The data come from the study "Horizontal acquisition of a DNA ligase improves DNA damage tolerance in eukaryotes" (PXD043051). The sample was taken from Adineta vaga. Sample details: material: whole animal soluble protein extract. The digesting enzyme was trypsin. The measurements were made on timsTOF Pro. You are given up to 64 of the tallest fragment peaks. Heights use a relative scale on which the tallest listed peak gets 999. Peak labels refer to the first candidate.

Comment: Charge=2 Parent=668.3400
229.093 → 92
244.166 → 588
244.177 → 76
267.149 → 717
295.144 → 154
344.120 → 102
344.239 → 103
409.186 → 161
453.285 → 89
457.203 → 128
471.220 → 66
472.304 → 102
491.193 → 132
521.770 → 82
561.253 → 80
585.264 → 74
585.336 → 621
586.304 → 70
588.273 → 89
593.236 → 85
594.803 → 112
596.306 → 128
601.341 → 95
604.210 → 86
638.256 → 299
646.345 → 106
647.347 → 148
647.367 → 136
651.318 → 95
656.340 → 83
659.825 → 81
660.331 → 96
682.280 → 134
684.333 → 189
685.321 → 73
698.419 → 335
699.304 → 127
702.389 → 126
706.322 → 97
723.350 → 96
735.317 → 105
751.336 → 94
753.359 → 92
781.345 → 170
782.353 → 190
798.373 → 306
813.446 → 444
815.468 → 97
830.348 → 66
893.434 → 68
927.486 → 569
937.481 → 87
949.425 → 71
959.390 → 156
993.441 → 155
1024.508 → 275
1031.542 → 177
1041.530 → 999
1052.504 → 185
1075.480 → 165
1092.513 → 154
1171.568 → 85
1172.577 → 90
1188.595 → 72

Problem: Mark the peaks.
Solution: 244.166 -> y2, 585.336 -> y5, 698.419 -> y6, 813.446 -> y7, 927.486 -> y8, 1041.530 -> y9, 1188.595 -> y10, 594.803 -> y10^2+, 295.144 -> b2, 409.186 -> b3, 638.256 -> b5, 751.336 -> b6, 993.441 -> b8, 1092.513 -> b9, 453.285 -> y4-18, 1024.508 -> y9-17, 1075.480 -> b9-17, 267.149 -> a2, 723.350 -> a6, 659.825 -> precursor-17^2+, 229.093 -> int NN, 344.120 -> int NND, 457.203 -> int NNDI, 471.220 -> int DINQ, 660.331 -> precursor-17^2+ isotope

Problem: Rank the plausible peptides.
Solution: FFNNDINQVPK, probability 0.99